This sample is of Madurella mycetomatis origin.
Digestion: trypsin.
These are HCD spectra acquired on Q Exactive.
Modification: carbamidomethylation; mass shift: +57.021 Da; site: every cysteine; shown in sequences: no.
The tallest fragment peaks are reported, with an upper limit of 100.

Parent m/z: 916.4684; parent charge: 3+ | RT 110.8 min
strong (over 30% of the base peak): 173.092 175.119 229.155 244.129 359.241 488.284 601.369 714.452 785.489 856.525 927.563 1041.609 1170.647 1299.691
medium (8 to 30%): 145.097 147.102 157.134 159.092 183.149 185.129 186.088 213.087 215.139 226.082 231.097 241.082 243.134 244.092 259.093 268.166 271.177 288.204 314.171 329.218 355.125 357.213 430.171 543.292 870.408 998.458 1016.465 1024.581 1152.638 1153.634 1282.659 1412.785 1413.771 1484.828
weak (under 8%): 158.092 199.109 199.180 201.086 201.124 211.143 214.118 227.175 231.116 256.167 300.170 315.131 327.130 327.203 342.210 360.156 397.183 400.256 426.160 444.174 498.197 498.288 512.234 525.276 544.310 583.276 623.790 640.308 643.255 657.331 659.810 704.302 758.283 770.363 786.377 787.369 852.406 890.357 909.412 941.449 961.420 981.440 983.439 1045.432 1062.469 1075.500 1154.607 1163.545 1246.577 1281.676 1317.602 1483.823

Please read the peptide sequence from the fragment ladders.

Precursor at m/z 916.4684 and 3+, hence neutral mass 2746.383 Da.

The y ions, taken from the C-terminus, build up from water plus a proton (19.018):
y1 175.119: +156.101 = R
y2 288.204: +113.085 = L/I
y3 359.241: +71.037 = A
y4 488.284: +129.043 = E
y5 601.369: +113.085 = L/I
y6 714.452: +113.083 = L/I
y7 785.489: +71.037 = A
y8 856.525: +71.036 = A
y9 927.563: +71.038 = A
y10 1041.609: +114.046 = N
y11 1170.647: +129.038 = E
y12 1299.691: +129.044 = E
y13 1412.785: +113.094 = L/I
y14 1483.823: +71.038 = A
The whole peptide (MH+) lies 1263.57 above the last y ion, matching a gap (residues unknown)

From the N-terminus, the b series, with one proton (1.007) as its origin:
b2 173.092: +172.085 = possibly A + T (order not shown)
b3 244.129: +71.037 = A
b4 357.213: +113.084 = L/I
b5 543.292: +186.079 = W
b6 657.331: +114.039 = N
b7 786.377: +129.046 = E
b9 1016.465: +230.088 = possibly E + T (order not shown)
b10 1163.545: +147.080 = F

Joining the ladders at b 1163.545 and y 1483.823: 101.03 = T

So far the sequence reads (172.085 Da)ALWNE(230.088 Da)FTALEENAAALLEALR, with masses in place of the unread parts. Any L could be I.

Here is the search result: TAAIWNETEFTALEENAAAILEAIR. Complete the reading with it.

- TA: calculated 172.085, observed 172.085
- TE: calculated 230.090, observed 230.088
The peptide's calculated mass is 2746.381 Da.

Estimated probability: 0.99
Peak annotations:
a2: 145.097
int AI-CO: 157.134
y1-NH3: 158.092
Imm-W: 159.092
b2: 173.092
y1: 175.119
int AI: 185.129
int NA: 186.088
int IL-CO: 199.180
int EA: 201.086
int ET-H2O: 213.087
int AAA: 214.118
int LE-CO: 215.139
int NE-H2O: 226.082
int IL: 227.175
int ET: 231.097
int EE-H2O: 241.082
int LE: 243.134
int NE: 244.092
b3: 244.129
int AAI: 256.167
int EE: 259.093
y2-NH3: 271.177
y2: 288.204
int IW: 300.170
int ALE: 314.171
int ENA: 315.131
int AAAI: 327.203
a4: 329.218
y3-NH3: 342.210
b4: 357.213
y3: 359.241
int WNE: 430.171
int EENA: 444.174
y4: 488.284
b5-H2O: 525.276
b5: 543.292
y5: 601.369
b6-NH3: 640.308
b6: 657.331
y6: 714.452
y7: 785.489
b7: 786.377
y8: 856.525
b8-NH3: 870.408
y9: 927.563
b9-H2O: 998.458
b9: 1016.465
y10-NH3: 1024.581
y10: 1041.609
y11-H2O: 1152.638
y11-NH3: 1153.634
b10: 1163.545
y11: 1170.647
b11-H2O: 1246.577
y12-H2O: 1281.676
y12-NH3: 1282.659
y12: 1299.691
b12-H2O: 1317.602
y13: 1412.785
y14: 1483.823
y14 isotope: 1484.828